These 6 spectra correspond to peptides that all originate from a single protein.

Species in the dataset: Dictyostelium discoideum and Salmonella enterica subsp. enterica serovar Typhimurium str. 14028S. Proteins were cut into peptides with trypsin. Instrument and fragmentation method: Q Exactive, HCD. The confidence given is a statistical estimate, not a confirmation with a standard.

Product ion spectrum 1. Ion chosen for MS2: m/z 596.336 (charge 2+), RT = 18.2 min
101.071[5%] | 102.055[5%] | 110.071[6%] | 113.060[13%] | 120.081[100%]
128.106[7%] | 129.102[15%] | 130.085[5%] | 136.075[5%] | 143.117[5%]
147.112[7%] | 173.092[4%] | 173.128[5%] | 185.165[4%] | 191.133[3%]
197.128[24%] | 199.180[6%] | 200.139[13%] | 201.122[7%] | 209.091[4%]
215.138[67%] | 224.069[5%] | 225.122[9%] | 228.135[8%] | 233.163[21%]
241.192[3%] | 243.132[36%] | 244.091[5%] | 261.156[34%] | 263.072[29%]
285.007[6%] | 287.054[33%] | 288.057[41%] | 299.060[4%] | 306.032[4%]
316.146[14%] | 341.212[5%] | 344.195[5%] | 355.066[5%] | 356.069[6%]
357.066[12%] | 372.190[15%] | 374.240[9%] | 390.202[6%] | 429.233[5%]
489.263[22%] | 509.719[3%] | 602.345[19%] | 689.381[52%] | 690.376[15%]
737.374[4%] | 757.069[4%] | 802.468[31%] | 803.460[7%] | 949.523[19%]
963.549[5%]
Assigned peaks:
| m/z | ion |
|---|---|
| 147.112 | y1 +K |
| 261.156 | y2 +N |
| 374.240 | y3 +L |
| 489.263 | y4 +D |
| 602.345 | y5 +I |
| 689.381 | y6 +S |
| 802.468 | y7 +L |
| 949.523 | y8 +F |
| 243.132 | b2 +EL |
| 390.202 | b3 +F |
| 129.102 | y1-H2O |
| 130.085 | y1-NH3 |
| 225.122 | b2-H2O |
| 372.190 | b3-H2O |
| 102.055 | a1 |
| 215.138 | a2 |
| 173.128 | int(LS-CO) |
| 200.139 | int(LN-CO) |
| 201.122 | int(LS) |
| 228.135 | int(LN) |
| 429.233 | int(LSID) |
| 120.081 | immonium F |
Proposed sequence: ELFLSIDLNK
Estimated confidence: 99%
Lower-ranked matches: -

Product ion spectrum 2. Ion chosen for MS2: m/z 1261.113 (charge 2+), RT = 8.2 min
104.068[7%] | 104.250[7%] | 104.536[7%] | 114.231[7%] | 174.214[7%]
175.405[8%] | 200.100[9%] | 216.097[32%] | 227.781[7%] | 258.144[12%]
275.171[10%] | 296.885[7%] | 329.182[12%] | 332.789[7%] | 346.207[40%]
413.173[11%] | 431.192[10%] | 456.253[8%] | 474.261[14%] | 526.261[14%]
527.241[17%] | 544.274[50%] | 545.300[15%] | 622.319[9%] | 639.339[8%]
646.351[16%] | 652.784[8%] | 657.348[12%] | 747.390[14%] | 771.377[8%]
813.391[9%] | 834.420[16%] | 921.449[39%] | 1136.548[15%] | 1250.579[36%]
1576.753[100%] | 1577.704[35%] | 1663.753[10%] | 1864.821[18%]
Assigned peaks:
| m/z | ion |
|---|---|
| 275.171 | y2 +QK |
| 346.207 | y3 +A |
| 474.261 | y4 +Q |
| 545.300 | y5 +A |
| 646.351 | y6 +T |
| 747.390 | y7 +T |
| 834.420 | y8 +S |
| 921.449 | y9 +S |
| 1136.548 | y11 +SQ |
| 1250.579 | y12 +N |
| 1576.753 | y15 +PTQ |
| 1663.753 | y16 +S |
| 1864.821 | y18 +NS |
| 329.182 | b3 +INT |
| 544.274 | b5 +SQ |
| 657.348 | b6 +I |
| 258.144 | y2-NH3 |
| 456.253 | y4-H2O |
| 526.261 | b5-H2O |
| 527.241 | b5-NH3 |
| 639.339 | b6-H2O |
| 200.100 | int(AQ) |
| 216.097 | int(NT) |
Proposed sequence: INTSQINSSPTQNSQSSTTAQAQK
Estimated confidence: 99%
Lower-ranked matches: -

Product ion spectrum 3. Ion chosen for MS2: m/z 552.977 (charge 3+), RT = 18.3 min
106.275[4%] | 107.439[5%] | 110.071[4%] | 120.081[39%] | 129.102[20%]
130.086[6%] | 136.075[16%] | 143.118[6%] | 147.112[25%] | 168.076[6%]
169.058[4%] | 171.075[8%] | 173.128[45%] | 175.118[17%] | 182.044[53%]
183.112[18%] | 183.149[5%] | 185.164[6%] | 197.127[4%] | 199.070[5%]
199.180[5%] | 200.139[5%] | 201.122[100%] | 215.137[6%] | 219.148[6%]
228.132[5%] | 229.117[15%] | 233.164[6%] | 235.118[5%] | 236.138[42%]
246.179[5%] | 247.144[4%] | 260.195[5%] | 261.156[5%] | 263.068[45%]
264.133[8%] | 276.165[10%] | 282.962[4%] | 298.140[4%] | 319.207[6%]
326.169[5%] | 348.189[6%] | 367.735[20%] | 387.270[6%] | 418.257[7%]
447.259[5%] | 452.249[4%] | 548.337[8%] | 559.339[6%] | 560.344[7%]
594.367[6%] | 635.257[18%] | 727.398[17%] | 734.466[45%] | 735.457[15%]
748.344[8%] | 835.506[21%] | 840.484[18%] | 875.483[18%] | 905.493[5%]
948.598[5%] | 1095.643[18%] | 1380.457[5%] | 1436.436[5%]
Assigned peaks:
| m/z | ion |
|---|---|
| 175.118 | y1 +R |
| 387.270 | y3 +VL |
| 319.207 | y5^2 +HI |
| 734.466 | y6 +P |
| 367.735 | y6^2 |
| 835.506 | y7 +T |
| 418.257 | y7^2 |
| 948.598 | y8 +L |
| 548.337 | y9^2 +F |
| 263.068 | b2 +DM(ox) |
| 199.070 | b2-CH4SO |
| 298.140 | b3-CH4SO |
| 348.189 | int(TVF) |
| 447.259 | int(VTVF) |
| 110.071 | immonium H |
| 120.081 | immonium F |
Proposed sequence: DM(ox)VTVFLTPHIVLR
Estimated confidence: 99%
Lower-ranked matches: -

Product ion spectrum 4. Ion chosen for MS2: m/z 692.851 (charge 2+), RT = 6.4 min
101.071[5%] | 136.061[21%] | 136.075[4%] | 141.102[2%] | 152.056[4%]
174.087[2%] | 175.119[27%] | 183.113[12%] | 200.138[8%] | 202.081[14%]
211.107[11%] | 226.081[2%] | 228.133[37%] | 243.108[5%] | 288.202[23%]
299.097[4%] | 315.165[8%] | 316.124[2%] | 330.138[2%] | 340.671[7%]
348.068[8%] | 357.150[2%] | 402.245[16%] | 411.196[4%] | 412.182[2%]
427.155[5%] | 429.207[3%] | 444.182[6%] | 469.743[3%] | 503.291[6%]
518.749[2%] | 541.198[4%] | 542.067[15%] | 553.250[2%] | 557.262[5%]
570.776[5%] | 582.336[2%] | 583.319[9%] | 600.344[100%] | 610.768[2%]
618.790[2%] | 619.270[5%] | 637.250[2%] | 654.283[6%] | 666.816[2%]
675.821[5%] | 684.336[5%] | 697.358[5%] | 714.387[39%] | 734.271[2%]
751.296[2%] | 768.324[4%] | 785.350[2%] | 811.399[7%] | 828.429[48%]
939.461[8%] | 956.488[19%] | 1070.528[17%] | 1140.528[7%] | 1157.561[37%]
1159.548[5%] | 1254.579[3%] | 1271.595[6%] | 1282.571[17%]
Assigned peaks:
| m/z | ion |
|---|---|
| 175.119 | y1 +R |
| 288.202 | y2 +L |
| 402.245 | y3 +N |
| 503.291 | y4 +T |
| 600.344 | y5 +P |
| 714.387 | y6 +N |
| 828.429 | y7 +N |
| 956.488 | y8 +Q |
| 1070.528 | y9 +N |
| 1157.561 | y10 +S |
| 1271.595 | y11 +N |
| 228.133 | b2 +IN |
| 315.165 | b3 +S |
| 429.207 | b4 +N |
| 557.262 | b5 +Q |
| 785.350 | b7 +NN |
| 582.336 | y5-H2O |
| 583.319 | y5-NH3 |
| 697.358 | y6-NH3 |
| 811.399 | y7-NH3 |
| 939.461 | y8-NH3 |
| 469.743 | y8-H2O^2 |
| 1140.528 | y10-NH3 |
| 570.776 | y10-NH3^2 |
| 1254.579 | y11-NH3 |
| 211.107 | b2-NH3 |
| 411.196 | b4-H2O |
| 412.182 | b4-NH3 |
| 654.283 | b6-NH3 |
| 768.324 | b7-NH3 |
| 200.138 | a2 |
| 684.336 | precursor-NH3^2 |
| 174.087 | int(NS-CO) |
| 202.081 | int(NS) |
| 243.108 | int(NQ) |
| 316.124 | int(NSN) |
| 330.138 | int(SNQ) |
| 357.150 | int(NQN) |
| 444.182 | int(NSNQ) |
| 101.071 | immonium Q |
Proposed sequence: INSNQNNPTNLR
Estimated confidence: 99%
Lower-ranked matches: -

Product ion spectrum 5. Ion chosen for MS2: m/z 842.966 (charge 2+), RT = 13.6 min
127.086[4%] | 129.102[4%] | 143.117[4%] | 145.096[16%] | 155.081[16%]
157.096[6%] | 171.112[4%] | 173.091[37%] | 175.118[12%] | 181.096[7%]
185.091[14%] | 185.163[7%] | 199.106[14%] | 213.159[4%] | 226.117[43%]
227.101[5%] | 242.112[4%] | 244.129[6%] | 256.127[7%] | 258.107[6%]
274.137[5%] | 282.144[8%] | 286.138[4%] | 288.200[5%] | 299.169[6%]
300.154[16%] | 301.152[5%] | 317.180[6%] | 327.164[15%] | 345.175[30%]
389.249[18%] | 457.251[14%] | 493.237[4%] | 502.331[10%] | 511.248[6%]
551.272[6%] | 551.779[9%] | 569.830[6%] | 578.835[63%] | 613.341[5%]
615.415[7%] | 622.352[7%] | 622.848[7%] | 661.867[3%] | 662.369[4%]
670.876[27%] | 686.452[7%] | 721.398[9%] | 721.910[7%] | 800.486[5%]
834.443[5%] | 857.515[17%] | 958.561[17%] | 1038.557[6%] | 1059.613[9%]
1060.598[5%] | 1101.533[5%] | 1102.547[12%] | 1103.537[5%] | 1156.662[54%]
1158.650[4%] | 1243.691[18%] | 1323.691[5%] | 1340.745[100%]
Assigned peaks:
| m/z | ion |
|---|---|
| 175.118 | y1 +R |
| 288.200 | y2 +I |
| 389.249 | y3 +T |
| 502.331 | y4 +I |
| 615.415 | y5 +L |
| 686.452 | y6 +A |
| 857.515 | y8 +GN |
| 958.561 | y9 +T |
| 1059.613 | y10 +T |
| 1156.662 | y11 +P |
| 578.835 | y11^2 |
| 1243.691 | y12 +S |
| 622.352 | y12^2 |
| 1340.745 | y13 +P |
| 670.876 | y13^2 |
| 721.398 | y14^2 +T |
| 173.091 | b2 +AT |
| 244.129 | b3 +A |
| 345.175 | b4 +T |
| 569.830 | y11-H2O^2 |
| 613.341 | y12-H2O^2 |
| 661.867 | y13-H2O^2 |
| 662.369 | y13-NH3^2 |
| 155.081 | b2-H2O |
| 226.117 | b3-H2O |
| 327.164 | b4-H2O |
| 511.248 | b6-H2O |
| 145.096 | a2 |
| 317.180 | a4 |
| 834.443 | precursor-NH3^2 |
| 157.096 | int(PS-CO) |
| 171.112 | int(TP-CO) |
| 181.096 | int(TP-H2O) |
| 185.091 | int(PS) |
| 199.106 | int(TP) |
| 256.127 | int(TAT-H2O) |
| 274.137 | int(TAT) |
| 282.144 | int(PSP) |
| 286.138 | int(TPS) |
| 299.169 | int(NAL) |
| 300.154 | int(PTT) |
| 622.848 | y12^2 iso1 |
Proposed sequence: ATATPSPTTGNALITIR
Estimated confidence: 99%
Lower-ranked matches: -

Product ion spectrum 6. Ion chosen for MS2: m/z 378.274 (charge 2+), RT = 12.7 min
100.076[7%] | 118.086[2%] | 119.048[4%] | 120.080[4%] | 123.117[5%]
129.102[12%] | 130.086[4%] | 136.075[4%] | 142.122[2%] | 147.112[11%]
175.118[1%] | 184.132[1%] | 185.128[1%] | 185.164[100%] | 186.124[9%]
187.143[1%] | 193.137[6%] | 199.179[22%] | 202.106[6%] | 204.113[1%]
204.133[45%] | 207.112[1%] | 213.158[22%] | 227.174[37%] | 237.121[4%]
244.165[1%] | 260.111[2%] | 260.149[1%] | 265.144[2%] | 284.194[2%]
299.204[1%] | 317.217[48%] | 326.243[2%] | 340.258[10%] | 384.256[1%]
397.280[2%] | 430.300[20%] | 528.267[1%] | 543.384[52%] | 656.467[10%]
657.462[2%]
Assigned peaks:
| m/z | ion |
|---|---|
| 147.112 | y1 +K |
| 204.133 | y2 +G |
| 317.217 | y3 +I |
| 430.300 | y4 +L |
| 543.384 | y5 +L |
| 656.467 | y6 +I |
| 213.158 | b2 +VI |
| 326.243 | b3 +L |
| 129.102 | y1-H2O |
| 130.086 | y1-NH3 |
| 186.124 | y2-H2O |
| 299.204 | y3-H2O |
| 185.164 | a2 |
| 199.179 | int(IL-CO) |
| 227.174 | int(IL) |
| 284.194 | int(LIG) |
| 340.258 | int(ILL) |
| 397.280 | int(LLIG) |
Proposed sequence: VILLIGK
Estimated confidence: 99%
Lower-ranked matches: -

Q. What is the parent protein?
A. J domain-containing protein (dnajc13, Q54LZ3, Dictyostelium discoideum).